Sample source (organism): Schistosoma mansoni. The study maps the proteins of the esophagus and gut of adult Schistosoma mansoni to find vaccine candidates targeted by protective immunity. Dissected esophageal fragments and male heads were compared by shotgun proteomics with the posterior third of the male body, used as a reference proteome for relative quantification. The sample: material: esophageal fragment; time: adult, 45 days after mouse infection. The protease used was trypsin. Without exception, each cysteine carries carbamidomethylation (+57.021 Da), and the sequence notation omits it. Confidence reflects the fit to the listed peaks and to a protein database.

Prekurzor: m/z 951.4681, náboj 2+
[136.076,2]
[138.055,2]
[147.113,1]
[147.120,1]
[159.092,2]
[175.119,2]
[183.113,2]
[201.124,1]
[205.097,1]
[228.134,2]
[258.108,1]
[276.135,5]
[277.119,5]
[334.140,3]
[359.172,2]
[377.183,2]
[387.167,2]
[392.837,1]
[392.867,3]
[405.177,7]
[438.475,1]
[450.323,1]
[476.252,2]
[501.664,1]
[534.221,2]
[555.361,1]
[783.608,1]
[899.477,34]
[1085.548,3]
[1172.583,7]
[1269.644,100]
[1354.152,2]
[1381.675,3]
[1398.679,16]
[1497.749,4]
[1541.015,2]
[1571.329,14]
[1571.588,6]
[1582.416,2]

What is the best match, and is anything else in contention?
AGFEVEPSWPCSGPLLR [firm, 99%]

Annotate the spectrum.
immonium W 159.092, y1 175.119, int. GF 205.097, b3 276.135, int. FE 277.119, int. GFE 334.140, a4 377.183, b4-H2O 387.167, b4 405.177, y5 555.361, y8 899.477, y9 1085.548, y10 1172.583, y11 1269.644, y12 1398.679, y13 1497.749

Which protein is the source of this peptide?
alpha-1,2-Mannosidase (A0A5K4F5Q0), residues 128 to 144.

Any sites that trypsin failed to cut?
No missed cleavages.